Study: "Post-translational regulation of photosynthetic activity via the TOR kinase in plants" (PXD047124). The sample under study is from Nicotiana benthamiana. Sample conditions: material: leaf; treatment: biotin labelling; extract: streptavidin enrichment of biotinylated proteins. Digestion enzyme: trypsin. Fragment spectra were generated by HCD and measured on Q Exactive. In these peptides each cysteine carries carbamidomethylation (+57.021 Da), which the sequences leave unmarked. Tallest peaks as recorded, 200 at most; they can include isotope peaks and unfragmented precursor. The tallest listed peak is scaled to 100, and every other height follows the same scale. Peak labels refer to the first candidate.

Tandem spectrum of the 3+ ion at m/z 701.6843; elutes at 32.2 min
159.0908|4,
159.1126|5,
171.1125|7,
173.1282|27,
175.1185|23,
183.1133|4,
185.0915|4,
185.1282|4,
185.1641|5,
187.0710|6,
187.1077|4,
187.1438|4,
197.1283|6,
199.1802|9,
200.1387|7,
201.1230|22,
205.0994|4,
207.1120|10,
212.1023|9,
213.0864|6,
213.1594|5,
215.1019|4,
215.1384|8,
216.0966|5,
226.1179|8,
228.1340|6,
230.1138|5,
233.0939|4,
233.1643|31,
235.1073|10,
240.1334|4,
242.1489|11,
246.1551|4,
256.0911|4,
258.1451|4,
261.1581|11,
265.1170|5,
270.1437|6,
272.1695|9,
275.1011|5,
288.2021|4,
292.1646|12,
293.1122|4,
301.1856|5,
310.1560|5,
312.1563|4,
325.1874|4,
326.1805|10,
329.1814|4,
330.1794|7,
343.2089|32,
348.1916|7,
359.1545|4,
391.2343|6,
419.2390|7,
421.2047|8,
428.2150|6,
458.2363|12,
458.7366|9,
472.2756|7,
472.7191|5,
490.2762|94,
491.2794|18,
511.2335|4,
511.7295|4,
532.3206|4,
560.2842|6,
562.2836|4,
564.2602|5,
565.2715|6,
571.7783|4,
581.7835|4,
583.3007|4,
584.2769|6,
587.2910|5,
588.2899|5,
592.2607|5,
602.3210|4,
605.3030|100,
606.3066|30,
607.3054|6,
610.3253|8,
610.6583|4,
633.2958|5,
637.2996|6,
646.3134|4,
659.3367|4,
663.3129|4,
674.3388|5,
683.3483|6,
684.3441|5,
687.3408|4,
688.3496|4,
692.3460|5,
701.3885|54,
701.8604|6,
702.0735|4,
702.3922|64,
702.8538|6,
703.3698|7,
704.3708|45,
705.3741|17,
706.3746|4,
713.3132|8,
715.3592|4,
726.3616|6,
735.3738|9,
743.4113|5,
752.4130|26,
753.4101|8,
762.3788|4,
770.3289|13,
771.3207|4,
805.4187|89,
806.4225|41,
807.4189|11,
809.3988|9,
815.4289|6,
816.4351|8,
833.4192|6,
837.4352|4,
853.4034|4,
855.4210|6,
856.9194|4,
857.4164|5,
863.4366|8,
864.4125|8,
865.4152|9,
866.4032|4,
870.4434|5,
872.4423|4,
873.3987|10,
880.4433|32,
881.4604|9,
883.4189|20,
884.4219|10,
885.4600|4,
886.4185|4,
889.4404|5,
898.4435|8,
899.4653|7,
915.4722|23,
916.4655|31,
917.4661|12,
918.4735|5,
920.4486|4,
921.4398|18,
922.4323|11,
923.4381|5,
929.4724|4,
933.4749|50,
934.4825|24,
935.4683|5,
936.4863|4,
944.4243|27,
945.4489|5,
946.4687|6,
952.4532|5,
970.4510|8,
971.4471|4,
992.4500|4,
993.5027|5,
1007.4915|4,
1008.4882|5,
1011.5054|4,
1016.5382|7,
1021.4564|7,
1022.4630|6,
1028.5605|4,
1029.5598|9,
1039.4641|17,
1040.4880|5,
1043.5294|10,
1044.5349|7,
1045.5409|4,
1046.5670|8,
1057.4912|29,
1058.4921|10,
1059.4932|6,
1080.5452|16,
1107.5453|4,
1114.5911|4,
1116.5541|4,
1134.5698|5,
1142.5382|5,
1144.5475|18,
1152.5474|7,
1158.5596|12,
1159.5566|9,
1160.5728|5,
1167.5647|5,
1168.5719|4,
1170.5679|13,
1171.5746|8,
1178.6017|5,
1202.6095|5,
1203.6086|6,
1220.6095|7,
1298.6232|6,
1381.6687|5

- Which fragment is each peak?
  175.12  y1 +R
246.16  y2 +A
343.21  y3 +P
490.28  y4 +F
605.30  y5 +D
704.37  y6 +V
805.42  y7 +T
933.47  y8 +Q
1046.57  y9 +L
292.16  b2 +YK
421.20  b3 +E
713.31  b5 +YE
770.33  b6 +G
883.42  b7 +I
970.45  b8 +S
1057.49  b9 +S
1170.57  b10 +L
1298.62  b11 +Q
326.18  y3-17
587.29  y5-18
687.34  y6-17
915.47  y8-18
458.24  y8-18^2
1202.61  y11-18
1203.61  y11-17
865.42  b7-18
1039.46  b9-18
1152.55  b10-18
1381.67  b12-18
920.45  b16-18^2
855.42  a7
171.11  internal-GI
173.13  internal-IS-28
183.11  internal-IS-18
187.07  internal-EG
187.11  internal-VD-28
201.12  internal-IS
212.10  internal-QT-18
215.10  internal-VD
230.11  internal-QT
240.13  internal-KE-18
242.15  internal-LQ
258.15  internal-KE
265.12  internal-EY-28
275.10  internal-EY-18
293.11  internal-EY
329.18  internal-SLQ
458.74  y8-18^2 isotope
491.28  y4 isotope
606.31  y5 isotope
607.31  y5 2nd isotope
705.37  y6 isotope
706.37  y6 2nd isotope
806.42  y7 isotope
807.42  y7 2nd isotope
884.42  b7 isotope
934.48  y8 isotope
971.45  b8 isotope
1058.49  b9 isotope
1059.49  b9 2nd isotope
1171.57  b10 isotope

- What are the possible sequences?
  - YKEYEGISSLQTVDFPAR, probability 99%
Likely also present: GSVDYQGYIFPR/2 at m/z 701.34, with y2 272.17, b4 359.15, y3 419.24, y4 532.32, y6 752.41, y8 1043.53, y9 1158.56